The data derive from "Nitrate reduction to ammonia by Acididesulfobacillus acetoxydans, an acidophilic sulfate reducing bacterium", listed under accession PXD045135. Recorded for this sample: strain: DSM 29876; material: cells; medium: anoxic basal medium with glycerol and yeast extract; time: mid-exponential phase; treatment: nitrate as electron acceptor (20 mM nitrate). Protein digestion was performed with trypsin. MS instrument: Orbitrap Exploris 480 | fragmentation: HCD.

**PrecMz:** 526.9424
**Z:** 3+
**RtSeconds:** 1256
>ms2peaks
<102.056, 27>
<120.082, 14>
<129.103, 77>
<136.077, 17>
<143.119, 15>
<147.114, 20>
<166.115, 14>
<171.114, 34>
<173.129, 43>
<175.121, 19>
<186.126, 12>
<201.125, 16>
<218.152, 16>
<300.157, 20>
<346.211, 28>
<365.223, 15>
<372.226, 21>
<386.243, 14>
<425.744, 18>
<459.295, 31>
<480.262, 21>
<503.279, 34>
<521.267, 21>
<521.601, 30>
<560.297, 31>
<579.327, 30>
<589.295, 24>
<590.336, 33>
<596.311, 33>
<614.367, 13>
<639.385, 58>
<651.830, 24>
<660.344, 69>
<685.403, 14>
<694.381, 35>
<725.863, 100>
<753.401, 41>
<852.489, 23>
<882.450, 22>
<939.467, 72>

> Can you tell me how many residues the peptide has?
It has 13 residues.

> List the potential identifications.
#1 KMQADFEGVLERR (prob. 99%)

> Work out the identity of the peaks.
175.121 is y1; 166.115 is y2 2+; 365.223 is y6 2+; 503.279 is y8 2+; 596.311 is y10 2+; 660.344 is y11 2+; 725.863 is y12 2+; 651.830 is y11-NH3 2+; 521.267 is parent-NH3 3+; 102.056 is imm(E); 120.082 is imm(F); 521.601 is parent-NH3 3+ 13C
Probable co-eluting peptide: LGEYMLGAAK (2+), giving 147.114 is y1; 171.114 is b2; 218.152 is y2; 300.157 is b3; 346.211 is y4; 459.295 is y5; 590.336 is y6; 753.401 is y7; 882.450 is y8; 939.467 is y9